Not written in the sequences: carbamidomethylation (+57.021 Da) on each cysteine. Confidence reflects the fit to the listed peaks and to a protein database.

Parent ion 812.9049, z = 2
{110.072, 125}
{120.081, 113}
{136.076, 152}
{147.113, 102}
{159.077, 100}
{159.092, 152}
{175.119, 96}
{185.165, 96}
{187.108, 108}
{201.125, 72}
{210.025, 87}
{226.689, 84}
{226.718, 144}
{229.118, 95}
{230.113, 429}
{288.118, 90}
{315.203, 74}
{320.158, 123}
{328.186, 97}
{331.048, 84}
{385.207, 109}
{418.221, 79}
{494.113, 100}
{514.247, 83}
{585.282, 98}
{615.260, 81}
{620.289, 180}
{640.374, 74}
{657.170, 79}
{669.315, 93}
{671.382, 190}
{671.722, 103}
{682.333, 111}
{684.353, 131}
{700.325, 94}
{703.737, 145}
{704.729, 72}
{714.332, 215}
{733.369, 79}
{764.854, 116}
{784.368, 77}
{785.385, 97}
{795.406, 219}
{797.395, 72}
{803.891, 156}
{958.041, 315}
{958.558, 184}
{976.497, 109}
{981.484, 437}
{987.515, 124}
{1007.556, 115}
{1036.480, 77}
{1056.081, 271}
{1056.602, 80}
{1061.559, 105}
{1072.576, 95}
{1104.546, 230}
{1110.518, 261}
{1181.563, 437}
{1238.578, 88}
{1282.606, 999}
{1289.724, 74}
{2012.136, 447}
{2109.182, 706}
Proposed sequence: SAAITAEGELYTWGR [near certain]
Mods: none | Chemical formula: C72H109N19O24 | Calculated monoisotopic mass: 1623.7893 Da | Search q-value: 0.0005 | Observed mass: 1623.795 Da | Cleavage: one end was not made by the enzyme
Assigned peaks: y1 +R (175.12); y3 +WG (418.22); y5 +YT (682.33); y6 +L (795.41); y8 +GE (981.48); y9 +E (1110.52); y10 +A (1181.56); y11 +T (1282.61); b2 +SA (159.08); b3 +A (230.11); precursor-H2O++ (803.89); immonium Y (136.08); immonium W (159.09)

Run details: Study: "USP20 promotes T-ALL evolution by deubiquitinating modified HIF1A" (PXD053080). In terms of species, the sample is from Homo sapiens. Conditions of this sample: material: cell lysate immunoprecipitate; genotype: USP20-Flag overexpression; treatment: anti-Flag (USP20-Flag) pull-down. The proteins were cleaved with trypsin. Acquisition was done on Orbitrap Exploris 480. The software merged each recognised isotope cluster into one peak at charge 1.